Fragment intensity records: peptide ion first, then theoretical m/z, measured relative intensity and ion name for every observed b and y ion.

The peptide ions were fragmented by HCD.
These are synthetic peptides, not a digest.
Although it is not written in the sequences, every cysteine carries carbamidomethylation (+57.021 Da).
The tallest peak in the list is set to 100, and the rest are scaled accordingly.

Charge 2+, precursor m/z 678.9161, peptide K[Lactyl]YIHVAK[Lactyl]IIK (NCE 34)
147.1128: 100 y1; 260.1969: 22 y2; 364.1867: 44 b2; 440.7844: 19 y7^2; 477.2708: 11 b3; 492.7793: 23 b7^2; 497.3264: 4 y8^2; 573.3970: 7 y4
614.3297: 8 b4; 644.4341: 21 y5; 713.3981: 13 b5; 743.5026: 20 y6; 784.4352: 22 b6; 880.5615: 30 y7; 984.5513: 32 b7; 993.6455: 23 y8
1097.6354: 26 b8; 1210.7194: 7 b9

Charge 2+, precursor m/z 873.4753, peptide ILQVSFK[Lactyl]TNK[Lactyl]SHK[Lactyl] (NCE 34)
110.0706: 4 Imm-H; 219.1339: 7 y1; 227.1754: 43 b2; 355.2340: 87 b3; 356.1928: 61 y2; 443.2249: 42 y3; 454.3024: 7 b4; 643.3409: 22 y4
757.3839: 29 y5; 858.4316: 76 y6; 1058.5476: 51 y7; 1205.6161: 39 y8; 1292.6481: 100 y9; 1391.7166: 42 y10; 1519.7751: 6 y11

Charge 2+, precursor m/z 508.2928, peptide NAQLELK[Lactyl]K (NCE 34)
147.1128: 18 y1; 186.0873: 100 b2; 347.2289: 42 y2; 415.7527: 8 y6^2; 427.2299: 3 b4; 460.3130: 34 y3; 556.2725: 11 b5; 589.3555: 62 y4
830.4982: 51 y6; 901.5353: 39 y7

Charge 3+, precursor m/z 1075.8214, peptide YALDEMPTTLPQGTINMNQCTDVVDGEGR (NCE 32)
175.1190: 46 y1; 232.1404: 33 y2; 235.1077: 14 b2; 348.1918: 7 b3; 361.1830: 8 y3; 418.2045: 50 y4; 463.2187: 22 b4; 533.2314: 32 y5
592.2613: 7 b5; 618.2697: 4 y11^2; 632.2998: 31 y6; 723.3018: 64 b6; 731.3682: 18 y7; 740.8114: 4 y13^2; 846.3952: 10 y8; 921.4022: 4 b8
947.4429: 30 y9; 1045.9651: 100 y19^2; 1135.5339: 22 b10; 1232.5868: 14 b11; 1317.6014: 5 y24^2; 1349.5751: 21 y12; 1480.6155: 6 y13; 1631.7986: 3 b15
1707.7426: 5 y15; 1745.8414: 14 b16; 1808.7902: 6 y16

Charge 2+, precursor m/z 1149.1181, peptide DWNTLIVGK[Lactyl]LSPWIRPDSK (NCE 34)
147.1128: 42 y1; 302.1135: 42 b2; 416.1565: 23 b3; 517.2042: 63 b4; 998.5418: 46 y8; 1085.5739: 51 y9; 1198.6578: 36 y10; 1455.7954: 100 y12
1554.8639: 78 y13; 1667.9479: 44 y14